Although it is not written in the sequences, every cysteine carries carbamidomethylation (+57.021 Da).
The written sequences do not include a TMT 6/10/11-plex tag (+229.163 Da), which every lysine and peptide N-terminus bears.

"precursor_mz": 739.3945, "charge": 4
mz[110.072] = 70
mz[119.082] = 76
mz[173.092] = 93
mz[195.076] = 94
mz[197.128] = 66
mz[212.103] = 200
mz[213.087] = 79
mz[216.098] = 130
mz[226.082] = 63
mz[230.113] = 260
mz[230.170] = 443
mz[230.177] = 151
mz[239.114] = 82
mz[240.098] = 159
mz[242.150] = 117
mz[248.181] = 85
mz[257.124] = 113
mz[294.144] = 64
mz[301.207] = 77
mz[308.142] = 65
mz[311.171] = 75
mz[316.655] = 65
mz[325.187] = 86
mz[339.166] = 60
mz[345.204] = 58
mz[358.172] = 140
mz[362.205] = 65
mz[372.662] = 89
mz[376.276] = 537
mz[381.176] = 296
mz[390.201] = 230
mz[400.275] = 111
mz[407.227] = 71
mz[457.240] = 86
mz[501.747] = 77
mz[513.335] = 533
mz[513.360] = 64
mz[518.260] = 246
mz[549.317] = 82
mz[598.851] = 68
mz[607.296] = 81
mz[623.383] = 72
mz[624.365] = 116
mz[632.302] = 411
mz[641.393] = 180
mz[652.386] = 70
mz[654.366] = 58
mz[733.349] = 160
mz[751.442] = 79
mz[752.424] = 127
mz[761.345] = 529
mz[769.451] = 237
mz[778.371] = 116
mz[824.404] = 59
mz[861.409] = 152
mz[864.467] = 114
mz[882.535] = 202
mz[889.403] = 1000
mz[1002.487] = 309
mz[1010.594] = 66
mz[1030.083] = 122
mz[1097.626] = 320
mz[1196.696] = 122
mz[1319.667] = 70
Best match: CQNEQLQTAVTQQVSQIQQHK [confident, 99%]
Monoisotopic mass: 2953.5445 Da
Bond coverage: 14 of 20
Protein's organism: Homo sapiens
Observed mass: 2953.549 Da
Peak labels:
imm(H): 110.072
internal TA: 173.092
internal QT-18: 212.103
internal SQ: 216.098
internal QT: 230.113
intact tag: 230.170
internal QL: 242.150
internal QQ: 257.124
internal TQQ: 358.172
a1: 362.205
y1: 376.276
b1: 390.201
internal VTQQ: 457.240
y2: 513.335
b2: 518.260
y7^2: 549.317
y8^2: 598.851
y3-18: 623.383
y3-17: 624.365
b3: 632.302
y3: 641.393
y9-17^2: 654.366
a4: 733.349
y4-18: 751.442
y4-17: 752.424
b4: 761.345
y4: 769.451
a5: 861.409
y5: 882.535
b5: 889.403
b6: 1002.487
y6: 1010.594
y7: 1097.626
y8: 1196.696

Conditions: This one is from Homo sapiens. Experimental condition: run type: fraction series; material: cells; fraction: 5. Digestion of the proteins employed trypsin. Recorded with HCD fragmentation (instrument: Q Exactive HF).